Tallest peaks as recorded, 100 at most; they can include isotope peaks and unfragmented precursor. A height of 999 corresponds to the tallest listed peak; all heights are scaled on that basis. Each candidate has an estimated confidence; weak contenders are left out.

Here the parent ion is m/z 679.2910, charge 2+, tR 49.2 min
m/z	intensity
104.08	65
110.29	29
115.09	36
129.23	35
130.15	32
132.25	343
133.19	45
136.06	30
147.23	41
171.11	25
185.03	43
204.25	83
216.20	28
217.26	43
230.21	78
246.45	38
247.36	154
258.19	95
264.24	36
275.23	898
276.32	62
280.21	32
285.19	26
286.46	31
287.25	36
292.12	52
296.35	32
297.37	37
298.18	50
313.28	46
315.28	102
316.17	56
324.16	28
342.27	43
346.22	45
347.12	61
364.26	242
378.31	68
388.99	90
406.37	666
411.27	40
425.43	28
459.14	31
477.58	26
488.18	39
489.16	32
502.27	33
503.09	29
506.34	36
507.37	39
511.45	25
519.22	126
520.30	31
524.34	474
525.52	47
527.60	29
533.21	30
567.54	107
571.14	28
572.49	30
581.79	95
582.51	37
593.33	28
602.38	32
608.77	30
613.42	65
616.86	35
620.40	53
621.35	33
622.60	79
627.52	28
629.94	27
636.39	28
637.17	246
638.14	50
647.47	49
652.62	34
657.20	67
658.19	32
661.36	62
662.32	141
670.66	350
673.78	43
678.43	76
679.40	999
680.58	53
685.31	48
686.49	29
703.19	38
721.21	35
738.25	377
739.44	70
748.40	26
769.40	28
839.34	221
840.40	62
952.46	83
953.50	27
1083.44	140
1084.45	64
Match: NC[Carbamidomethyl]MLTTLC[Carbamidomethyl]C[Carbamidomethyl]GK
Probability: 0.65
Next best: NC[Carbamidomethyl]MLTTIC[Carbamidomethyl]C[Carbamidomethyl]GK (confidence 0.30)
I/L variants: identical fragment masses.
Measured neutral mass: 1356.567 Da
Fragment annotation, taking the likeliest candidate:
104.08: immonium M
147.23: y1
204.25: y2
258.19: b2-NH3
275.23: b2
346.22: y3-H2O
347.12: y3-NH3
364.26: y3
388.99: b3-NH3
406.37: b3
502.27: b4-NH3
519.22: b4
520.30: b4 iso1
524.34: y4
525.52: y4 iso1
622.60: y10++
637.17: y5
638.14: y5 iso1
670.66: prec-H2O++
738.25: y6
739.44: y6 iso1
839.34: y7
840.40: y7 iso1
952.46: y8
953.50: y8 iso1
1083.44: y9
1084.45: y9 iso1

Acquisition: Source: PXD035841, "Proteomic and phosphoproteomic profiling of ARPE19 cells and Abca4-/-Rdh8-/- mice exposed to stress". The study covers Homo sapiens and Mus musculus. Sample details: genotype: Abca4-/-Rdh8-/- double knockout; material: retina. Proteins were digested with trypsin. The mass spectrometer used was Orbitrap Fusion Lumos, with HCD as the fragmentation method. Fragment masses are of low resolution, good to about 0.5 m/z.